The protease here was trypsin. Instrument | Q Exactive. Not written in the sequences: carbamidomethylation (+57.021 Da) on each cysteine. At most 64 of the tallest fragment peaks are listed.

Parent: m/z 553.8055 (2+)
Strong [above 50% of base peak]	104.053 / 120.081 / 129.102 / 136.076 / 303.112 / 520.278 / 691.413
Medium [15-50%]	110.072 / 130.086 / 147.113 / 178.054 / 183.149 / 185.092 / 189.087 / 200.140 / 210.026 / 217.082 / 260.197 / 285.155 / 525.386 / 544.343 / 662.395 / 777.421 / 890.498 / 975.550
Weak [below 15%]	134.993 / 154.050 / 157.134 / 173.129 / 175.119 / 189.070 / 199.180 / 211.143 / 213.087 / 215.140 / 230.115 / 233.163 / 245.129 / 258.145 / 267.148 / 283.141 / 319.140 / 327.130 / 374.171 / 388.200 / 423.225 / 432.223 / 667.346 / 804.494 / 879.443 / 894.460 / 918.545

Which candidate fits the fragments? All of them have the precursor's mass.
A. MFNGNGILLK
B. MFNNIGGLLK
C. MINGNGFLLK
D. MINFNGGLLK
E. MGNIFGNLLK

The peptide is MGNIFGNLLK (E).

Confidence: firm
Fragment matches: 104.053 is imm M, 120.081 is imm F, 129.102 is y1-H2O, 130.086 is y1-NH3, 147.113 is y1, 189.070 is b2, 260.197 is y2, 285.155 is int(GNI), 303.112 is b3, 319.140 is int(FGN), 432.223 is int(GNIF), 544.343 is y5, 691.413 is y6, 804.494 is y7, 918.545 is y8, 975.550 is y9